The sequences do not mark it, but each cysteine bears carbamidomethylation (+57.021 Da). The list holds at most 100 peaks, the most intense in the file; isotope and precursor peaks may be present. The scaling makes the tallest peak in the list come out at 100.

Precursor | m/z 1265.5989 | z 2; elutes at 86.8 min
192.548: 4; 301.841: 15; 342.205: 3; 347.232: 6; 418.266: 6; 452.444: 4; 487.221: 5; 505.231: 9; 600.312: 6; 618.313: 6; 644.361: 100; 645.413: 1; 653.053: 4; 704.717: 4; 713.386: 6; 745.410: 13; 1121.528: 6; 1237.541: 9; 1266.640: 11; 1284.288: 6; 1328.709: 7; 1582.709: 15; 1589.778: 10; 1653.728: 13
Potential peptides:
#1 EFLDLLM(ox)ASTNM(ox)NCLTPEASLK [90%]
Modifications: oxidation on M7 and oxidation on M12; Chemical formula: C107H176N26O38S3; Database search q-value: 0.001; Protein match: Coatomer subunit beta (SMACR_07343, A0A8S8ZH61); Residues: 871-892; Precursor neutral mass: 2529.183 Da; Residues the ladder does not order: E1-D4, L6-L15, P17-E18, S20-K22
Labelled peaks:
- 342.205: internal LDL
- 347.232: y3
- 418.266: y4
- 487.221: b4-H2O
- 505.231: b4
- 618.313: b5
- 644.361: y6
- 713.386: b6-H2O
- 745.410: y7

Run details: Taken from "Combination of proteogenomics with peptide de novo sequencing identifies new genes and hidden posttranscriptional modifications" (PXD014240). The sample was sourced from Sordaria macrospora. Sample conditions: strain: R19027 (wild type); genotype: wild type; genome: PRJNA391581; material: mycelium; time: 7 days; medium: BMM liquid medium; method: trypsin digestion, pH 8. Protease: trypsin.